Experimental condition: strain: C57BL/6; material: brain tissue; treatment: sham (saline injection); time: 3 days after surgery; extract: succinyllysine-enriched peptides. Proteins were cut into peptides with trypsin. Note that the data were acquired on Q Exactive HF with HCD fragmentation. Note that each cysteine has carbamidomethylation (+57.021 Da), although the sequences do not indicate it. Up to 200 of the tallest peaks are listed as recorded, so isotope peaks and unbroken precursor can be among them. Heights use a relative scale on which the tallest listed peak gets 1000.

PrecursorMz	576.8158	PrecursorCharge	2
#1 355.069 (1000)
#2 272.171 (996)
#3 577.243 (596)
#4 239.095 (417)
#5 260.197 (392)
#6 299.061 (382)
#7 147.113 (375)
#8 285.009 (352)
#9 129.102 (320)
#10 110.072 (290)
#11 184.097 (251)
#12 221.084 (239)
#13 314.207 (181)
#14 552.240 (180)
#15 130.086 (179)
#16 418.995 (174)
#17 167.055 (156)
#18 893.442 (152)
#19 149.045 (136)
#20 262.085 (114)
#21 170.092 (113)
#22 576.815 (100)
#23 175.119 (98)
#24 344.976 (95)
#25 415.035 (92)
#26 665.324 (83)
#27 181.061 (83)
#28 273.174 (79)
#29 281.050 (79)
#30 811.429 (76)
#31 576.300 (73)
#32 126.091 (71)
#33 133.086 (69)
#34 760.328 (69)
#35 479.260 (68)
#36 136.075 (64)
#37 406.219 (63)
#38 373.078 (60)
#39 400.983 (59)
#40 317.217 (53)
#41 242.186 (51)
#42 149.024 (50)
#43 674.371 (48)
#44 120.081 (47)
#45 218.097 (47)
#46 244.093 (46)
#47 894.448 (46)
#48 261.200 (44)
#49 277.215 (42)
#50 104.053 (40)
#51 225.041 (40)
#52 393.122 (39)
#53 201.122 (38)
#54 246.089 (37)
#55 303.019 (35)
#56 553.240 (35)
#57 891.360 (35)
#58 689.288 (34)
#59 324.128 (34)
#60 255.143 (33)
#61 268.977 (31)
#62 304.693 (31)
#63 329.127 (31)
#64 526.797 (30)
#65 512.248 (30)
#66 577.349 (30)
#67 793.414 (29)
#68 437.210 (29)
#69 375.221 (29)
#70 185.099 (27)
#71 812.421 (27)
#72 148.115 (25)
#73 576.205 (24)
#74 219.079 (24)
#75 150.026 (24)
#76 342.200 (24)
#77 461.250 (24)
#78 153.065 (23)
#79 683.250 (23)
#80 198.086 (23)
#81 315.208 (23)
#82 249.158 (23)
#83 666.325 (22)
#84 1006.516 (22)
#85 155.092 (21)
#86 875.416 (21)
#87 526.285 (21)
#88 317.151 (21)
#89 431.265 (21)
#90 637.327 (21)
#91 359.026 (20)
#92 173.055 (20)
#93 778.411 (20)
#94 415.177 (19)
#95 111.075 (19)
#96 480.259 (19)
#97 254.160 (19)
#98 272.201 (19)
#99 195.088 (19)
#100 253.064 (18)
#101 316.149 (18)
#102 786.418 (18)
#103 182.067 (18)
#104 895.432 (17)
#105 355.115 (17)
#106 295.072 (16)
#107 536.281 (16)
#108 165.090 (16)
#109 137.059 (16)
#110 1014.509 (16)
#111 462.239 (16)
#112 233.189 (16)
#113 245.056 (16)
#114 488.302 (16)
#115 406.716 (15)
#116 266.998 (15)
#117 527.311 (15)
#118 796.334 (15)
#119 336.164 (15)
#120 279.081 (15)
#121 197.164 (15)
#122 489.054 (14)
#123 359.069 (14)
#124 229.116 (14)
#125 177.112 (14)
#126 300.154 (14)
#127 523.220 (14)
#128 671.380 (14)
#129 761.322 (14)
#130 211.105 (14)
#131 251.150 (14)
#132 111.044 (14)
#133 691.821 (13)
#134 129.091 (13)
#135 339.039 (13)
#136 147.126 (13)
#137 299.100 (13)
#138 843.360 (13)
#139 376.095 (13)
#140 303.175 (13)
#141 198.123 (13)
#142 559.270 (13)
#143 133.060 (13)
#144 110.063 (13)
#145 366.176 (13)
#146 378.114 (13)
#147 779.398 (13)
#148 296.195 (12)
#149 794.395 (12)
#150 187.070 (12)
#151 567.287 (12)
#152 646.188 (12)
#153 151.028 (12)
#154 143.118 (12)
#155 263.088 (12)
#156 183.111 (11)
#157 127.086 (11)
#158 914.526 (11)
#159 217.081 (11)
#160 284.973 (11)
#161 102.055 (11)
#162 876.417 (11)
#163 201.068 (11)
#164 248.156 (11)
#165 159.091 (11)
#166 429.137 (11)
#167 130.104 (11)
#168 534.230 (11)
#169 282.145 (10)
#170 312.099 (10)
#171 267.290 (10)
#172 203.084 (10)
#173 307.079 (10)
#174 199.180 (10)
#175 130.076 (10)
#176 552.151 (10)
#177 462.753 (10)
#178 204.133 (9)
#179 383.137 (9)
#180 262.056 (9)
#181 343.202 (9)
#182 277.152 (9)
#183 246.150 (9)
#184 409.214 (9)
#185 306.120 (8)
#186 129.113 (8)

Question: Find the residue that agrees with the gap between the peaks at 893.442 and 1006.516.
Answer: The residue mass of leucine or isoleucine (L/I) is 113.084, which matches the gap of 113.074.

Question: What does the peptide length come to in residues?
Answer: 9 residues long.

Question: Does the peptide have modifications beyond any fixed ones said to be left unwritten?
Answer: Yes. To be listed: succinylation on K1.

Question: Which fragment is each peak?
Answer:
| m/z | ion |
|---|---|
| 260.197 | y2 |
| 147.113 | y1 |
| 129.102 | y1-H2O |
| 110.072 | imm(H) |
| 314.207 | a2 |
| 130.086 | y1-NH3 |
| 893.442 | b7 |
| 576.815 | precursor++ |
| 665.324 | b5 |
| 811.429 | y7 |
| 479.260 | b3 |
| 406.219 | y7++ |
| 242.186 | y2-H2O |
| 674.371 | y6 |
| 894.448 | b7 13C |
| 261.200 | y2 13C |
| 201.122 | a1 |
| 324.128 | HGE internal |
| 793.414 | y7-H2O |
| 437.210 | IHGE internal |
| 375.221 | y3 |
| 148.115 | y1 13C |
| 342.200 | b2 |
| 461.250 | b3-H2O |
| 315.208 | a2 13C |
| 666.325 | b5 13C |
| 1006.516 | b8 |
| 875.416 | b7-H2O |
| 637.327 | a5 |
| 778.411 | b6 |
| 111.075 | imm(H) 13C |
| 480.259 | b3 13C |
| 536.281 | b4 |
| 462.239 | b3-NH3 |
| 488.302 | y4 |
| 300.154 | GEI internal |
| 794.395 | y7-NH3 |
| 102.055 | imm(E) |
| 876.417 | b7-H2O 13C |
| 282.145 | GEI-H2O internal |
| 343.202 | b2 13C |
| 306.120 | HGE-H2O internal |

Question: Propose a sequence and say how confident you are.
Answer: K[+100.0160]IHGEIDIK (high)

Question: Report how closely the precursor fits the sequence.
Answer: The calculated m/z is 576.8166, so the error is -1.4 ppm.

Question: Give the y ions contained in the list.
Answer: y1, y2, y3, y4, y6 and y7.

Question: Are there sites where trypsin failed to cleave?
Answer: Zero missed sites.

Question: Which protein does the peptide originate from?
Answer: Synapsin-1 (Syn1, O88935), residues 134 to 142.